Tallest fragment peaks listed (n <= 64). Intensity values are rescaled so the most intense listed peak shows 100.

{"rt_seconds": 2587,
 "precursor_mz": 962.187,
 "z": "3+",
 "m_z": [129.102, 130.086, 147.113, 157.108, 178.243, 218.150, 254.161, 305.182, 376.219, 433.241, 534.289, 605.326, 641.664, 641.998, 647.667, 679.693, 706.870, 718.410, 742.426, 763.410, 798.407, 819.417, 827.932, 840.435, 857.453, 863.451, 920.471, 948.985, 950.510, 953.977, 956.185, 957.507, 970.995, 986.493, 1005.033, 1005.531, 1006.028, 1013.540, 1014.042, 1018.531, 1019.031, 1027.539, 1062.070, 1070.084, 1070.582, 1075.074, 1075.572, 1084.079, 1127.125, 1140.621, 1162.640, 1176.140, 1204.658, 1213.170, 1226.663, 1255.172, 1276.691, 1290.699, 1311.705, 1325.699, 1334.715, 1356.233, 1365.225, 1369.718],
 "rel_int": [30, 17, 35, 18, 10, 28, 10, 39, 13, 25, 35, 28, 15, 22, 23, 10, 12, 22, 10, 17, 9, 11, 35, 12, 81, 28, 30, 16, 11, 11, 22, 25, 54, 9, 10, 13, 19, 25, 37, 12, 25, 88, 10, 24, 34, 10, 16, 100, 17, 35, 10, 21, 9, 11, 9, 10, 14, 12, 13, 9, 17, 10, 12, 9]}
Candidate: RPFIVEDERGNVIEANTLIIATGASAK (prob. 99%)
Mods: none
Elemental formula: C126H210N36O41
Theoretical neutral mass: 2883.5454 Da
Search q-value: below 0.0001
Measured neutral mass: 2883.539 Da
Order not shown by the fragments: R1-P2, F3-E6, R9-V12
Annotation: 129.10 y1-H2O, 130.09 y1-NH3, 147.11 y1, 218.15 y2, 254.16 b2, 305.18 y3, 376.22 y4, 433.24 y5, 534.29 y6, 605.33 y7, 706.87 b12++, 718.41 y8, 742.43 b6, 763.41 b13++, 819.42 b14-NH3++, 827.93 b14++, 857.45 b7, 863.45 b15++, 920.47 b16++, 956.19 p-H2O+++, 971.00 b17++, 986.49 b8, 1018.53 b18-H2O++, 1019.03 b18-NH3++, 1027.54 b18++, 1075.07 b19-H2O++, 1075.57 b19-NH3++, 1084.08 b19++, 1140.62 b20++, 1176.14 b21++, 1226.66 b22++, 1255.17 b23++, 1290.70 b24++, 1325.70 b25-NH3++, 1369.72 b26++

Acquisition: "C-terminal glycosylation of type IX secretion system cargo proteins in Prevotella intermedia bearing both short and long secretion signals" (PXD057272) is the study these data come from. The sample derives from Prevotella intermedia ATCC 25611 = DSM 20706. Conditions of this sample: strain: ATCC 25611; medium: brain-heart infusion and tryptic soy broth with hemin, vitamin K and cysteine; time: 24 h growth. Cleavage enzyme: trypsin. Recorded on Orbitrap Fusion Lumos.